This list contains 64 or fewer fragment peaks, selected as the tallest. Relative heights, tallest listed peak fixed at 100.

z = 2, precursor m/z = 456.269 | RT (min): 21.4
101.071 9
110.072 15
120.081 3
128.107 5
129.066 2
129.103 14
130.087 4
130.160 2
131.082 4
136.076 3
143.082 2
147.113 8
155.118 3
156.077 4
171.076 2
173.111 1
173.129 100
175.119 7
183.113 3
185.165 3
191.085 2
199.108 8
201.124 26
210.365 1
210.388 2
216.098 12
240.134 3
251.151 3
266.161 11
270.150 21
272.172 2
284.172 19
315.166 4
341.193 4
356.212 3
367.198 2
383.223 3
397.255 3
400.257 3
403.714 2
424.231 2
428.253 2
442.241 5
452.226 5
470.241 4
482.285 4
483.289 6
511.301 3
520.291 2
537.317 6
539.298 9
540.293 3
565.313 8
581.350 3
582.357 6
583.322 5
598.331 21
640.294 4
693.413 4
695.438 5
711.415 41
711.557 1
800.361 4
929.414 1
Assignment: TVISNIHK
Conf.: secure
Mods: none
Intensity explained: 59%
Bonds covered: 6 of 7
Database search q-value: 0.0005
Protein: Ethanolamine ammonia-lyase small subunit (eutC, Q187M6)
Protein positions: 256-263
Protein's organism: Clostridioides difficile
Measured neutral mass: 910.523 Da
Residues whose order the peaks leave open: T1-V2
Explained peaks: 110.072 immonium H | 129.103 y1-H2O | 130.087 y1-NH3 | 147.113 y1 | 173.129 a2 | 183.113 b2-H2O | 201.124 b2 | 251.151 IH internal | 266.161 y2-H2O | 284.172 y2 | 315.166 ISN internal | 356.212 y6^2+ | 397.255 y3 | 428.253 ISNI internal | 452.226 SNIH internal | 511.301 y4 | 598.331 y5 | 711.415 y6

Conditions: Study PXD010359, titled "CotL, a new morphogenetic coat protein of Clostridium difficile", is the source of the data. In terms of species, the sample is from Clostridioides difficile 630. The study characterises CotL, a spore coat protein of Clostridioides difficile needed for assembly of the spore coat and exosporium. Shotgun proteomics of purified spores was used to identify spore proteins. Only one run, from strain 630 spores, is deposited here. Recorded for this sample: strain: 630; material: spores; extract: total spore proteins, urea 8 M. The proteins underwent trypsin digestion. Instrument and fragmentation method: Q Exactive HF, HCD.